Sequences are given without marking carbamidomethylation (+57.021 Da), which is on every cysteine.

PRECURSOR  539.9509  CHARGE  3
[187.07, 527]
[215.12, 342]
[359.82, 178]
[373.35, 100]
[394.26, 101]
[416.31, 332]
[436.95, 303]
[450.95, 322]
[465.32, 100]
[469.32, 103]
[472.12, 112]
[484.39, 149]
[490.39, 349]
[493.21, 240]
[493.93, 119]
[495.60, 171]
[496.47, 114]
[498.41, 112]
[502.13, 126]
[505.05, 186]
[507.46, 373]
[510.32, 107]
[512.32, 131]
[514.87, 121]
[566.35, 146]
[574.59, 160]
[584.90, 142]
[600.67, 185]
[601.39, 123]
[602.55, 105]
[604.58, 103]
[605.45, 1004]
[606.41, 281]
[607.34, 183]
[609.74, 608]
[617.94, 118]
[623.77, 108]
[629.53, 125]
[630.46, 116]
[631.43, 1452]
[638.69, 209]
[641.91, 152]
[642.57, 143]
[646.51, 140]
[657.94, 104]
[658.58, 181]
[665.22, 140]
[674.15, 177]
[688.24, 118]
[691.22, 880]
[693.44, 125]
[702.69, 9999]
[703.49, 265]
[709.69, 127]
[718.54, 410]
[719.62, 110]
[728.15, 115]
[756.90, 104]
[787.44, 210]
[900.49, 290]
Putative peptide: DVGEEKELLDFVPK
ID confidence: almost certain
Elemental formula: C73H116N16O25
Mass error: +0.7 ppm
Explained intensity: 60%
Neutral mass: 1616.831 Da
Residues the ladder does not order: D1-V2, G3-E7, V12-K14
Ion assignments:
[187.07, 527] <unknown>
[215.12, 342] <b2>
[359.82, 178] <unknown>
[373.35, 100] <unknown>
[394.26, 101] <unknown>
[416.31, 332] <y7++>
[436.95, 303] <unknown>
[450.95, 322] <b8++>
[465.32, 100] <unknown>
[469.32, 103] <unknown>
[472.12, 112] <unknown>
[484.39, 149] <unknown>
[490.39, 349] <y4>
[493.21, 240] <unknown>
[493.93, 119] <unknown>
[495.60, 171] <unknown>
[496.47, 114] <unknown>
[498.41, 112] <unknown>
[502.13, 126] <unknown>
[505.05, 186] <unknown>
[507.46, 373] <b9++>
[510.32, 107] <unknown>
[512.32, 131] <unknown>
[514.87, 121] <unknown>
[566.35, 146] <unknown>
[574.59, 160] <unknown>
[584.90, 142] <unknown>
[600.67, 185] <unknown>
[601.39, 123] <unknown>
[602.55, 105] <unknown>
[604.58, 103] <unknown>
[605.45, 1004] <y5>
[606.41, 281] <y5 iso1>
[607.34, 183] <unknown>
[609.74, 608] <unknown>
[617.94, 118] <unknown>
[623.77, 108] <unknown>
[629.53, 125] <unknown>
[630.46, 116] <unknown>
[631.43, 1452] <unknown>
[638.69, 209] <b11++>
[641.91, 152] <unknown>
[642.57, 143] <unknown>
[646.51, 140] <unknown>
[657.94, 104] <unknown>
[658.58, 181] <unknown>
[665.22, 140] <unknown>
[674.15, 177] <unknown>
[688.24, 118] <unknown>
[691.22, 880] <unknown>
[693.44, 125] <unknown>
[702.69, 9999] <y12++>
[703.49, 265] <unknown>
[709.69, 127] <unknown>
[718.54, 410] <y6>
[719.62, 110] <y6 iso1>
[728.15, 115] <unknown>
[756.90, 104] <unknown>
[787.44, 210] <b7>
[900.49, 290] <b8>

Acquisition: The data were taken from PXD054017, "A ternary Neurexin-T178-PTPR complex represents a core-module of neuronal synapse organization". The study's record names Mus musculus and Rattus norvegicus. Sample conditions: material: brain membrane fraction; treatment: affinity purification with anti-RTN4R; method: Orbitrap Elite, CID top10. Proteins were cut into peptides with trypsin. Fragment m/z values are accurate only to about 0.5.